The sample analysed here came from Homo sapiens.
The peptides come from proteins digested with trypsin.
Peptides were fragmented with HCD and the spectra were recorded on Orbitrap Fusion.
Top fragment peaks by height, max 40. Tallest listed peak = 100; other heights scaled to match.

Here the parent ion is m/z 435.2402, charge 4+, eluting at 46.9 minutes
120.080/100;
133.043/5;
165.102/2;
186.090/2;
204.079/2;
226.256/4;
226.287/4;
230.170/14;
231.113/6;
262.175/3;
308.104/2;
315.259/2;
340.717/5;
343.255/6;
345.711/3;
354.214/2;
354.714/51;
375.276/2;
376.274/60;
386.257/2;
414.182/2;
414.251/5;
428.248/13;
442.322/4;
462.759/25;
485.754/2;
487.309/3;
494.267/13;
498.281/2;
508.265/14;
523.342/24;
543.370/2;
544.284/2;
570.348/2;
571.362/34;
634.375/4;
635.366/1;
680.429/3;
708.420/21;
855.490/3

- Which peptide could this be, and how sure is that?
  [+229.1629]-LVEHFC[+57.0215]AEFK[+229.1629] (prob. 99%)

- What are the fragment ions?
  imm(F) = 120.080, y1 = 376.274, b4++ = 354.714, b3 = 571.362, y2 = 523.342, b4 = 708.420, b6++ = 508.265, tag ion = 230.170, b5++ = 428.248, b1 = 343.255, imm(C(cam)) = 133.043, y3-H2O = 634.375, b2 = 442.322, b5 = 855.490, b4-H2O++ = 345.711, y2++ = 262.175, a4 = 680.429, a1 = 315.259, a3 = 543.370, int. FC[+57.0215] = 308.104

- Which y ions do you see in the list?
  y1 and y2.

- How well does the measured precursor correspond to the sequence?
  The calculated value is m/z 435.2404, and the resulting error is -0.5 ppm.

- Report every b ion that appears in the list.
  b1, b2, b3, b4, b5 and b6.

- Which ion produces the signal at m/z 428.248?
  The peak at m/z 428.248 is assigned to b5++, which represents the first 5 residues (LVEHF), charge 2+.